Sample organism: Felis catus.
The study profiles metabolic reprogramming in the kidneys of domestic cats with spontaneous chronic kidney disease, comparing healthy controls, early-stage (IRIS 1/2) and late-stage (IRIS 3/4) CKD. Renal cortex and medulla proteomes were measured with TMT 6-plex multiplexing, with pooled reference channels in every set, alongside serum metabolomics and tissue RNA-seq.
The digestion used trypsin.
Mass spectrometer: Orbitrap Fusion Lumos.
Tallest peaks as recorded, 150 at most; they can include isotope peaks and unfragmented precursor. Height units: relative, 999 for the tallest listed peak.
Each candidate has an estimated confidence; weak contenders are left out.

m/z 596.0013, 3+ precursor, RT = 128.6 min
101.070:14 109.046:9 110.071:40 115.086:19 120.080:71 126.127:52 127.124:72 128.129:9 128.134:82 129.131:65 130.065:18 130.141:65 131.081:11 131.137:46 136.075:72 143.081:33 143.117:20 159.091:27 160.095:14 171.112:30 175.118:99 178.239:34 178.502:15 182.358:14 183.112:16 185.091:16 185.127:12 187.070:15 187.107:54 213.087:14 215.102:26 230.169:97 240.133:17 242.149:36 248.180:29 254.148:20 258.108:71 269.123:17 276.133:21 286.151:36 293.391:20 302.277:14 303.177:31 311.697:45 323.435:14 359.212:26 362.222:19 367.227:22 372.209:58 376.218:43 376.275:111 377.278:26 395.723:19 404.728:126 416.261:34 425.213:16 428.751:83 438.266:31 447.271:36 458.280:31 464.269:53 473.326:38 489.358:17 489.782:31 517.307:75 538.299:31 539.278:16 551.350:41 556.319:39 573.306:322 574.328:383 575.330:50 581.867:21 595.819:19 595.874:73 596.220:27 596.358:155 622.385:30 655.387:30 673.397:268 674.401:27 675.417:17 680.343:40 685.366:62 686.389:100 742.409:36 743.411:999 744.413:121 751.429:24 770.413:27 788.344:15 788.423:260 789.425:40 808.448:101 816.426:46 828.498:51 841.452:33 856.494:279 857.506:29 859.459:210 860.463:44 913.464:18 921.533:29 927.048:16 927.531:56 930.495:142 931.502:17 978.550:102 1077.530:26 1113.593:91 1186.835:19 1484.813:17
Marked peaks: 101.070 = imm Q, 115.086 = int(AA-28), 126.127 = reporter, 127.124 = reporter, 128.129 = reporter, 128.134 = reporter, 129.131 = reporter, 130.141 = reporter, 131.137 = reporter, 143.081 = int(AA), 143.117 = int(IG-28), 171.112 = int(IG), 175.118 = y_1, 185.127 = int(LA), 187.070 = int(AD), 187.107 = int(VD-28), 215.102 = int(VD), 230.169 = cleaved tag, 242.149 = int(LQ), 258.108 = int(AAD), 286.151 = y_2-17, 303.177 = y_2, 359.212 = b_1, 416.261 = y_3, 458.280 = b_2, 517.307 = y_4, 556.319 = y_5-18, 573.306 = b_3, 574.328 = y_5, 575.330 = y_5+i, 655.387 = y_6-18, 673.397 = y_6, 674.401 = y_6+i, 686.389 = b_4, 743.411 = b_5, 744.413 = b_5+i, 770.413 = y_7-18, 788.423 = y_7, 789.425 = y_7+i, 828.498 = a_6, 841.452 = y_8-18, 856.494 = b_6, 857.506 = b_6+i, 859.459 = y_8, 860.463 = y_8+i, 913.464 = y_9-17, 927.531 = b_7, 930.495 = y_9, 931.502 = y_9+i, 1113.593 = b_9
Interpretation: [+229.1629]-EVDIGLAADVGTLQR
Conf.: 0.99
Molecular formula: C74[13C]4H133N20[15N]O26
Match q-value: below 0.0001
Organism: Felis catus
Stretches of unproven order: none